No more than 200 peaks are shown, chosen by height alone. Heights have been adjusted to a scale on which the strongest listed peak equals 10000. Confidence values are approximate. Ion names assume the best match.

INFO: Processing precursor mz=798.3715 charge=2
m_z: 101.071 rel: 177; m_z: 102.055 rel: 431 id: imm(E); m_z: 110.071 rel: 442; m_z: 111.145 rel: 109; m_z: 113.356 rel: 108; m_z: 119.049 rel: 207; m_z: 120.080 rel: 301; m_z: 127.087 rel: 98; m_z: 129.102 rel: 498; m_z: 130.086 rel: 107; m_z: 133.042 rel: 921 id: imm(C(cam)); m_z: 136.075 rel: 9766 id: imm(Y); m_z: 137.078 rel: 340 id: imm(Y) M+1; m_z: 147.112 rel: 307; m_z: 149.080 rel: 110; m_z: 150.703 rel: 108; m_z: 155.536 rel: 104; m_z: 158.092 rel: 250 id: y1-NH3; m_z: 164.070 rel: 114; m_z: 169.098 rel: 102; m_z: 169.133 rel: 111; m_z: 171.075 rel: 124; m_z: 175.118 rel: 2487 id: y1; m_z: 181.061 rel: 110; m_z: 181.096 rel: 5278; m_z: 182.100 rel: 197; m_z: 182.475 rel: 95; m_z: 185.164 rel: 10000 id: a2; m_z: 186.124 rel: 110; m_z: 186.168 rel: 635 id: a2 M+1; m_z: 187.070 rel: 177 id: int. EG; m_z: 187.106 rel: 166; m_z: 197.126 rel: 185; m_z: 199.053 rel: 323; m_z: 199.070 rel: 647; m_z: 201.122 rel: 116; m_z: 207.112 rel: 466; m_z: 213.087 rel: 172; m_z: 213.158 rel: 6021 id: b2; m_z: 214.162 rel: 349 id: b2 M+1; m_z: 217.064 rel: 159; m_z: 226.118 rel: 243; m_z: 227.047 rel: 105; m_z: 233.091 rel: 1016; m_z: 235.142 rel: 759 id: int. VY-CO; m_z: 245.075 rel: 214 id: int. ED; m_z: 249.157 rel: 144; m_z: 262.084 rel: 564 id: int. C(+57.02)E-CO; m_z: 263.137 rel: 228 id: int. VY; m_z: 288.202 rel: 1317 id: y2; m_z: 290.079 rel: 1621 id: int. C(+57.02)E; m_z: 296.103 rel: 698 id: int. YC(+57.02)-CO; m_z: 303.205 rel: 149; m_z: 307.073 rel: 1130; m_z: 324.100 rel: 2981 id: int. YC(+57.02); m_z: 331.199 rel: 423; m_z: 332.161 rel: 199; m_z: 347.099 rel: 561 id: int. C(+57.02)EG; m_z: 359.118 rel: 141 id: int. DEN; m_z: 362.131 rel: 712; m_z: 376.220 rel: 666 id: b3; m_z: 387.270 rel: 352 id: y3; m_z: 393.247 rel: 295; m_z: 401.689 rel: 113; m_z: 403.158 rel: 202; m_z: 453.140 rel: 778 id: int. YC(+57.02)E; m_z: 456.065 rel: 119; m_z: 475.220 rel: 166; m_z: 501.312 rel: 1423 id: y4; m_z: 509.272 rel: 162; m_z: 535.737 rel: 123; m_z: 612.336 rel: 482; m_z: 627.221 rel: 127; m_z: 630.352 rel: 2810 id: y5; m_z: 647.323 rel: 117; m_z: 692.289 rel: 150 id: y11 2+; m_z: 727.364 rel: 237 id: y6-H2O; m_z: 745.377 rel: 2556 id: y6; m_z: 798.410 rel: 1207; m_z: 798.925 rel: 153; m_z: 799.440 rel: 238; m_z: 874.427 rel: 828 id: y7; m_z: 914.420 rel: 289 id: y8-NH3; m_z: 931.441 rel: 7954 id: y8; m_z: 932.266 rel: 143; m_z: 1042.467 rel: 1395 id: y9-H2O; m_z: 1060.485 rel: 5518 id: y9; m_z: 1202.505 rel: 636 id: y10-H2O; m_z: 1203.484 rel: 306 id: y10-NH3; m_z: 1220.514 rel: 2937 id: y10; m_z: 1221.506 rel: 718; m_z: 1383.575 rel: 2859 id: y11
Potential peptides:
- IVYC(+57.02)EGEDENVLR, 99%
Modifications: carbamidomethylation on C4 | Chemical formula: C67H106N18O25S | Bonds covered: 11 of 12 | Residues whose order the peaks leave open: I1-V2

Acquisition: The peptides result from digestion with trypsin. Instrument | Q Exactive. Charge deconvolution was applied to those fragments whose charge was readable.